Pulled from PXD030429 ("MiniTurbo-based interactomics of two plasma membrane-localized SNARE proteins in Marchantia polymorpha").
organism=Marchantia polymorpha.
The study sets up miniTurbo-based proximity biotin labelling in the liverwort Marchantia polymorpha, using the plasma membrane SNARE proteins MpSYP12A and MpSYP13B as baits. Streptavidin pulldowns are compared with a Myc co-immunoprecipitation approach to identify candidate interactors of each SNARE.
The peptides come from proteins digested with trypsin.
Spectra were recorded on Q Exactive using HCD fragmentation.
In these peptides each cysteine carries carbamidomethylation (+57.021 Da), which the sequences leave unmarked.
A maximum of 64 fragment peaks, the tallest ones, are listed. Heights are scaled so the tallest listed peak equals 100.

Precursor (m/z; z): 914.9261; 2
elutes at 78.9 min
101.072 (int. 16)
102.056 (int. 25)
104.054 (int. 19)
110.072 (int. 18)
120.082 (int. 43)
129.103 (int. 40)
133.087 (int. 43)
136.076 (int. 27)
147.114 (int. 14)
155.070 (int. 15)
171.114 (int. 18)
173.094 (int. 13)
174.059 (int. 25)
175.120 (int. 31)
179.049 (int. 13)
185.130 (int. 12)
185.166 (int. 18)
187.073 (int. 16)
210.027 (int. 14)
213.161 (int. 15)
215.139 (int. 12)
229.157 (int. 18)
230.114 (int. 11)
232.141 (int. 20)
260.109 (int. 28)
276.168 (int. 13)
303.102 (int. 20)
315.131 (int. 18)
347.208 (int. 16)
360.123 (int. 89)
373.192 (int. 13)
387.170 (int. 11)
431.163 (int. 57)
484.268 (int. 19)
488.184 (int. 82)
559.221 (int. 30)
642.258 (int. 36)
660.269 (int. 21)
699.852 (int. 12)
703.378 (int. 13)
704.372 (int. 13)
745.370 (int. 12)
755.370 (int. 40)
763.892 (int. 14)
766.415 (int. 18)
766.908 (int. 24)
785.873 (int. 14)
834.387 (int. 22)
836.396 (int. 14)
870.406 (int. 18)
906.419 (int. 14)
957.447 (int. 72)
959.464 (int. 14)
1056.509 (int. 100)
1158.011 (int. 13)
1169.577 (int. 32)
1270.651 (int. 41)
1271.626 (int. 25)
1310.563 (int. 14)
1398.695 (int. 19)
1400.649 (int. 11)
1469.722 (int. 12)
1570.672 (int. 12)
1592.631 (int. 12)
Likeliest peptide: [Acetyl]-MEGAGATIVSDAAEHATR
Confidence: secure
Molecular formula: C74H121N23O29S | Mass error: -2.4 ppm | Backbone bonds with an ion: 15 of 17 | Protein match: C-terminal of Roc (COR) domain-containing protein (Mp_7g10710, A0AAF6BY67) | Position in protein: 1-18 | Protein's organism: Marchantia polymorpha | Measured neutral mass: 1827.838 Da | Order taken from the database: A12-E14
Peak annotations:
y1: 175.120
y2: 276.168
y3: 347.208
y4: 484.268
y7: 755.370
y8: 870.406
y9: 957.447
y10: 1056.509
y11: 1169.577
y12: 1270.651
y14: 1398.695
y14++: 699.852
y15: 1469.722
y16++: 763.892
b1: 174.059
b2: 303.102
b3: 360.123
b4: 431.163
b5: 488.184
b6: 559.221
b7: 660.269
b10: 959.464
b7-H2O: 642.258
p-NH3++: 906.419
int(AT): 173.094
int(IV-CO): 185.166
int(EG): 187.073
int(IV): 213.161
int(TI): 215.139
int(GAT): 230.114
int(EGAG): 315.131
E immonium: 102.056
M immonium: 104.054
H immonium: 110.072